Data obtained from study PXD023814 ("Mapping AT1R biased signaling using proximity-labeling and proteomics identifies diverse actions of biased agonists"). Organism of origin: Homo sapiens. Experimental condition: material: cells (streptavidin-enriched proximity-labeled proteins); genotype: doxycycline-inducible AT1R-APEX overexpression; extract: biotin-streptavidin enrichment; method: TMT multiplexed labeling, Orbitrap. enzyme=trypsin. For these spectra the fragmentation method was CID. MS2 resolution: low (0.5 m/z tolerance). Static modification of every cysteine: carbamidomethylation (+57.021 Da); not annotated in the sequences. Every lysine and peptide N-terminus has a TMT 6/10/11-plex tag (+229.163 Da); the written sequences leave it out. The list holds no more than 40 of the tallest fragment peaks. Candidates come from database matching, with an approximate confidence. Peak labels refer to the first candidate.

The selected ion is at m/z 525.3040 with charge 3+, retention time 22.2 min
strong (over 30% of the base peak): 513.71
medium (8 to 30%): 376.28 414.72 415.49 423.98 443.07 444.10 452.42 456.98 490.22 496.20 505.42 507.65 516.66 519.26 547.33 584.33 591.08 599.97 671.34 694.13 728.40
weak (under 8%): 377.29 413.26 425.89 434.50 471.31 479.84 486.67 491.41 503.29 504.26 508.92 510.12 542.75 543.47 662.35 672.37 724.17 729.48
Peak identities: 376.28 [y_1], 377.29 [y_1 isotope], 413.26 [b_6^2+], 423.98 [y_6^2+], 452.42 [y_7^2+], 456.98 [b_7^2+], 471.31 [b_2], 490.22 [y_2], 491.41 [y_2 isotope], 496.20 [y_8^2+], 505.42 [b_8-H2O^2+], 519.26 [p-H2O^3+], 542.75 [b_9^2+], 547.33 [y_3], 584.33 [b_3], 599.97 [b_10^2+], 662.35 [y_4], 671.34 [b_4], 672.37 [b_4 isotope], 728.40 [b_5], 729.48 [b_5 isotope]
Ranking:
1. LQLSGPSDGNK, 99%
Modifications: only the fixed ones | Elemental formula: C62[13C]8H118N16[15N]2O22 | Calculated monoisotopic mass: 1572.8877 Da | Explained intensity: 52% | Cleavages seen: 9 of 10 | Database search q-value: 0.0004 | Protein match: Protein FAM171A2 (FAM171A2, A8MVW0) | Residues: 354-364 | Taxon: Homo sapiens | Precursor neutral mass: 1572.890 Da | Stretches of unproven order: L1-Q2